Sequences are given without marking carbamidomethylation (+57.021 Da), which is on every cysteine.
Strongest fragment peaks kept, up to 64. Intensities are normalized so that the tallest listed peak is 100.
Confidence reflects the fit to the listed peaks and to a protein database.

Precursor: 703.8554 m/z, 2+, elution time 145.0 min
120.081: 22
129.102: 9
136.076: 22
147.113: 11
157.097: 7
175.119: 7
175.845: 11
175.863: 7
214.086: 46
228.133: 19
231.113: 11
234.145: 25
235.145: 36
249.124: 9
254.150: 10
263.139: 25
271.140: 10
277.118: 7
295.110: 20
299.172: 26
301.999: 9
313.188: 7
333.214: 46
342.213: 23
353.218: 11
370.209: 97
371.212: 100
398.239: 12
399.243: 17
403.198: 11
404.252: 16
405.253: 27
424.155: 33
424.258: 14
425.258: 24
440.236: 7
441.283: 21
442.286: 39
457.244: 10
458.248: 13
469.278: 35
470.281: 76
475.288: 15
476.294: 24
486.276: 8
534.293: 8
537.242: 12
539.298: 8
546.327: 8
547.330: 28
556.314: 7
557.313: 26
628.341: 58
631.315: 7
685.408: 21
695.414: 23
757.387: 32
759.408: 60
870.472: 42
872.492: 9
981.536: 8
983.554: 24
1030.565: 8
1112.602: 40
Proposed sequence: FM[+15.9949]ELLEPLNER
Match probability: 99%
Modifications: oxidation on M2; Molecular formula: C62H99N15O20S; Explained intensity: 21%; Bonds covered: 6 of 10; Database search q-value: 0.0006; Source protein: Spectrin beta chain, non-erythrocytic 1 (SPTBN1, Q01082); Position in protein: 1467-1477; Taxon: Homo sapiens; Order not fixed by the main ion series: F1-M2, P7-E10
Annotation:
120.08: imm F
175.12: y1
231.11: b2-64
295.11: b2
424.16: b3
537.24: b4
628.34: y5
757.39: y6
870.47: y7
983.55: y8
1112.60: y9

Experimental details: Origin (species): Homo sapiens. Recorded for this sample: run type: pooled QC; method: Q Exactive HF-X, label-free data-dependent acquisition, unfractionated. Proteins were subjected to digestion with trypsin. MS2 fragmentation method: HCD.